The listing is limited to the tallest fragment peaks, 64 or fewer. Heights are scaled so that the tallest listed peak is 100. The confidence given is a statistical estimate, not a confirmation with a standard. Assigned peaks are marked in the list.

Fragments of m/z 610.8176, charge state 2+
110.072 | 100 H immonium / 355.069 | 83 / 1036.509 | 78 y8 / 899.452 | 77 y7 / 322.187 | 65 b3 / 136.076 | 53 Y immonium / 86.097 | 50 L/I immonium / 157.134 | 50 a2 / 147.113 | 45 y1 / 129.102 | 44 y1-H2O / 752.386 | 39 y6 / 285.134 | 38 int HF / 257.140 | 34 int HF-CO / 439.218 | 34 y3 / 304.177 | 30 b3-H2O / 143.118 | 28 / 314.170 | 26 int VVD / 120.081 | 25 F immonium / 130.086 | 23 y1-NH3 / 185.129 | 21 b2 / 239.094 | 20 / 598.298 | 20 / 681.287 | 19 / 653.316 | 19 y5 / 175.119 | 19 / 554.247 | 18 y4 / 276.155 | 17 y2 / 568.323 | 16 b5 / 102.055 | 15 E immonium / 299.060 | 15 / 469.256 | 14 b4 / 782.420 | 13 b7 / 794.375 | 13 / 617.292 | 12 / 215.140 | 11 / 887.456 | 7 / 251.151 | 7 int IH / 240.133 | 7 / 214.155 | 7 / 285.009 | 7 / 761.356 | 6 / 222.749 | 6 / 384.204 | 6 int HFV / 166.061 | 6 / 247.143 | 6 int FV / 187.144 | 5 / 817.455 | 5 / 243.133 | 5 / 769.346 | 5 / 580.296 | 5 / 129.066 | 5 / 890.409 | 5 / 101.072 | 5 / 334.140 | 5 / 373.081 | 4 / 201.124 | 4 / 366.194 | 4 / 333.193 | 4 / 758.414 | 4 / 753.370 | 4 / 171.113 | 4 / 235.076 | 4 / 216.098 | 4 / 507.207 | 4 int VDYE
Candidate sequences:
1) AIHFVVDYEK	0.99
Modifications: none
Formula: C58H85N13O16
Calculated mass: 1219.6237 Da
Error: -2.5 ppm
Explained intensity: 72%
Backbone bonds with an ion: 8 of 9
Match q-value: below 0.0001
Protein: 4-aminobutyrate aminotransferase (BJF96_g9582, A0A2J8CPC2)
Residues: 33-42
Species: Verticillium dahliae
Residues whose order the peaks leave open: A1-I2

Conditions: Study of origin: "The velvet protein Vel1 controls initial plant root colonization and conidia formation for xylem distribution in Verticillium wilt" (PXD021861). Biological source: Verticillium dahliae JR2. Sample details: strain: JR2; material: mycelium; medium: potato dextrose medium; time: 72 h growth; extract: GFP-Trap affinity pull-down. Proteolysis was carried out with trypsin. Note that the instrument was Q Exactive HF. Fragment m/z values are singly charged equivalents where a charge could be assigned, and as recorded otherwise.